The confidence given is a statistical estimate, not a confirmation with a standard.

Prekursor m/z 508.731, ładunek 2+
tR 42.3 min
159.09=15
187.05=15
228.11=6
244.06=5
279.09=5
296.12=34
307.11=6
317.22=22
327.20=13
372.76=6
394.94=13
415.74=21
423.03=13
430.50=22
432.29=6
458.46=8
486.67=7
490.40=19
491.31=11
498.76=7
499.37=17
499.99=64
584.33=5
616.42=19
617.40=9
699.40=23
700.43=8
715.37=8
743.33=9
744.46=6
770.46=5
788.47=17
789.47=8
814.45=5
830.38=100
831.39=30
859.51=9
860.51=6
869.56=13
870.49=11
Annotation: 159.09: a2+ | 187.05: b2+ | 307.11: y2+ | 415.74: y6++ | 499.99: precursor-H2O++ | 743.33: y5+ | 744.46: y5+ 13C | 830.38: y6+ | 831.39: y6+ 13C
Sequence: SVSC[+57.0215]YLC[+57.0215]K
ID confidence: 95%
Modifications: carbamidomethylation on C4 and carbamidomethylation on C7; Intensity explained: 42%; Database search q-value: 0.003; Organism: Thermaerobacillus caldiproteolyticus; Termini: one end was not made by the enzyme

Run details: The sample originates from Thermaerobacillus caldiproteolyticus. Protease: trypsin. Which instrument and fragmentation? LTQ Orbitrap Elite and CID. Fragments were measured at unit resolution, so match them within 0.5 m/z.